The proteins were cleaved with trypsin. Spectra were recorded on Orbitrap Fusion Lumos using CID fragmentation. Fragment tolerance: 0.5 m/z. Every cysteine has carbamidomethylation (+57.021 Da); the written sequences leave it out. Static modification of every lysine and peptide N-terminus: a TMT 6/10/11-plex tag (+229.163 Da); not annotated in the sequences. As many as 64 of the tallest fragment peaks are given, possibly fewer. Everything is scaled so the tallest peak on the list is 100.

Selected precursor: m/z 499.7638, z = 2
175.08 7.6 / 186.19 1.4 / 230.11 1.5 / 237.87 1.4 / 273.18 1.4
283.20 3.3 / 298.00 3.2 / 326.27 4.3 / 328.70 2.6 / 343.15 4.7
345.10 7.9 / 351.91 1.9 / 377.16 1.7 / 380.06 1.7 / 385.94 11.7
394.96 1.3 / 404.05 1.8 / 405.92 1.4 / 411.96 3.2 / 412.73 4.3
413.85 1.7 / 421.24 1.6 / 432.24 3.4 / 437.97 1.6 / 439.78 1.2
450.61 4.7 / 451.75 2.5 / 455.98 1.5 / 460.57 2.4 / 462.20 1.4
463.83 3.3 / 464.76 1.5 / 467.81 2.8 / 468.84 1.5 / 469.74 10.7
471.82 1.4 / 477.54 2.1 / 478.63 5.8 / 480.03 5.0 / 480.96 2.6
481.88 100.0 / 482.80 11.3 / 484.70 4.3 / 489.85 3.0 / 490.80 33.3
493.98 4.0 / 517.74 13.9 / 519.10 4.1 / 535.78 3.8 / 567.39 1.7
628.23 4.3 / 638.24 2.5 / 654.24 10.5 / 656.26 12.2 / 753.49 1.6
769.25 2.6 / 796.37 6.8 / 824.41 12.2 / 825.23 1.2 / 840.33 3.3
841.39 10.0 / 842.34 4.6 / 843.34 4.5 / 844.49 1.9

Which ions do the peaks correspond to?
y1 +R = 175.08 | y3 +PA = 343.15 | y6 +SSH = 654.24 | b1 +D = 345.10 | b2 +S = 432.24 | b3 +S = 519.10 | b4 +H = 656.26 | b6 +PA = 824.41 | b4-H2O = 638.24 | a4 = 628.23 | a6 = 796.37 | p-H2O^2 = 490.80 | b6 isotope = 825.23

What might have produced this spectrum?
DSSHPAR
Probability correct: 98%
Not ruled out: nothing close

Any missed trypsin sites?
No, none.

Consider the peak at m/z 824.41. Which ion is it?
m/z 824.41 is assigned as b6, that is, the first 6 residues (DSSHPA), charge 1+.